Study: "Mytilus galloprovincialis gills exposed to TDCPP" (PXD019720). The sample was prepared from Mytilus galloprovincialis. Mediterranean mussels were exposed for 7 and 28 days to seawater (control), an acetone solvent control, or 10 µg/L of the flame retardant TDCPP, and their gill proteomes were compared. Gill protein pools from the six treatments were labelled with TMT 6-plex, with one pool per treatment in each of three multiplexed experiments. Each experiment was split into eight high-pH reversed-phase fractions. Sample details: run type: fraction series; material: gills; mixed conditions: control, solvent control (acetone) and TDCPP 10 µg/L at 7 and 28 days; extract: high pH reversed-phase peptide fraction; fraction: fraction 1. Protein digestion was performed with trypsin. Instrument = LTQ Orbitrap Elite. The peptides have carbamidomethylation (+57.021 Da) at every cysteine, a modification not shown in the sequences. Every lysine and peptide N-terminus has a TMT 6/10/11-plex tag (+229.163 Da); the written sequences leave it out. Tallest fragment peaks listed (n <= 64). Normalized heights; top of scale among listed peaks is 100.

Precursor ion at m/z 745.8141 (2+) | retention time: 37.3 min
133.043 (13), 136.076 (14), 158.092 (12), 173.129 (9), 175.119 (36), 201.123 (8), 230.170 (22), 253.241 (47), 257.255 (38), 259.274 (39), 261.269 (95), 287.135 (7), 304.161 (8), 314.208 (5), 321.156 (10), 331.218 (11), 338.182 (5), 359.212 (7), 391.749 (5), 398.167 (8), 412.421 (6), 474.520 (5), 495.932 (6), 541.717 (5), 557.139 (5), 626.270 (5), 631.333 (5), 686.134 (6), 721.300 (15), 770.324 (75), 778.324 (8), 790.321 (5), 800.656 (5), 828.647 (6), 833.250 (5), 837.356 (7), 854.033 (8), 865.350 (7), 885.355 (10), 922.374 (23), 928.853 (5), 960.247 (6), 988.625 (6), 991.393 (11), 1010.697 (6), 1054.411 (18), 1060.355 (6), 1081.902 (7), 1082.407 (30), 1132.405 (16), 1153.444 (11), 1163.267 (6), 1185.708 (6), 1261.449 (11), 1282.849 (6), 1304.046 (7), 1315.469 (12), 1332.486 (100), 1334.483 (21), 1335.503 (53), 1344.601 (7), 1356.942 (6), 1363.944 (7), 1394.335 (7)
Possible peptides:
- ECSDGSGCAYR | 0.99
Mass error: +0.5 ppm
Intensity explained: 36%
Bonds covered: 9 of 10
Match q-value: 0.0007
Taxon: Mytilus galloprovincialis
Neutral mass: 1489.614 Da
Order taken from the database: C2-S3
Peaks accounted for:
175.119,y1
338.182,y2
626.270,y5
770.324,y7
885.355,y8
1132.405,y10
359.212,b1
721.300,b4
778.324,b5
865.350,b6
922.374,b7
1082.407,b8
1153.444,b9
158.092,y1-NH3
321.156,y2-NH3
331.218,a1
837.356,a6
1054.411,a8
133.043,imm C(cam)
136.076,imm Y
230.170,intact tag